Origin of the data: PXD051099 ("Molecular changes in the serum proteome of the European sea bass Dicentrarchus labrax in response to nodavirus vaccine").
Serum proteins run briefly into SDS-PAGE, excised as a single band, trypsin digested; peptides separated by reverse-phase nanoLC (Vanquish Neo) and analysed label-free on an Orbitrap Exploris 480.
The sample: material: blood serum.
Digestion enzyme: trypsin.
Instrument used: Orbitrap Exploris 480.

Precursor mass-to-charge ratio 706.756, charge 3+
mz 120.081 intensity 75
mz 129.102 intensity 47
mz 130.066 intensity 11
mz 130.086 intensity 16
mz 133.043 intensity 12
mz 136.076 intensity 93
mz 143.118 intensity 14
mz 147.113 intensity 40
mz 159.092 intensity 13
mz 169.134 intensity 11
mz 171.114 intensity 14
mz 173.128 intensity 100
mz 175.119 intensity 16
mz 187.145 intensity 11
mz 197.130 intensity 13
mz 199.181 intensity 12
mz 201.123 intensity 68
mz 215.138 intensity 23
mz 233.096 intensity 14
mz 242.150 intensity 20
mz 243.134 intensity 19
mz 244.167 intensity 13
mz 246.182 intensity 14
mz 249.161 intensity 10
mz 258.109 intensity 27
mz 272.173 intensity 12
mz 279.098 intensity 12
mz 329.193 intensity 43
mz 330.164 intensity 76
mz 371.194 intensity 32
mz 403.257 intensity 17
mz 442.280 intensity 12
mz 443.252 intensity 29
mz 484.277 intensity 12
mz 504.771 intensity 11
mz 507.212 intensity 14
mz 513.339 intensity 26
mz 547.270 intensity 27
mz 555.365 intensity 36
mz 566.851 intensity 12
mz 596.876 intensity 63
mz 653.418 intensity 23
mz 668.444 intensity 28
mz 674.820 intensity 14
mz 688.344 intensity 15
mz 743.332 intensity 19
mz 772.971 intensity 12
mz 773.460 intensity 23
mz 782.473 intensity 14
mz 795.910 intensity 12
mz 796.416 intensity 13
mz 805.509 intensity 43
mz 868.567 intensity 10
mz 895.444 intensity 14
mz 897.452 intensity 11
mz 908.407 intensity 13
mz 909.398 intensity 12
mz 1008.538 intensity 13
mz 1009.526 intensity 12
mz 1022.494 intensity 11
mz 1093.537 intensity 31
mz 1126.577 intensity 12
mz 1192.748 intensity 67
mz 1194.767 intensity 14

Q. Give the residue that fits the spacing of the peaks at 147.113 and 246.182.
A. Measured gap 99.069 versus residue mass 99.068: a match to valine (V).

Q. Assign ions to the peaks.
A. 147.11 (y1 +K); 246.18 (y2 +V); 173.13 (y3++ +V); 513.34 (y5 +PA); 868.57 (y8 +NLK); 1192.75 (y11 +PVQ); 596.88 (y11++); 653.42 (y12++ +L); 201.12 (b2 +SL); 330.16 (b3 +E); 443.25 (b4 +L); 129.10 (y1-H2O); 130.09 (y1-NH3); 772.97 (y14-H2O++); 773.46 (y14-NH3++); 796.42 (b7-NH3); 371.19 (internal-IQE); 484.28 (internal-ELIQ)

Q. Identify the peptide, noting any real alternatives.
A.
1) SLELIQELPVQNLKPAVVK, probability 99%

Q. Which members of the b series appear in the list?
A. b2, b3 and b4.

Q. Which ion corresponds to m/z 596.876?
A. The peak at m/z 596.876 is assigned to y11++, which represents the last 11 residues (PVQNLKPAVVK), charge 2+.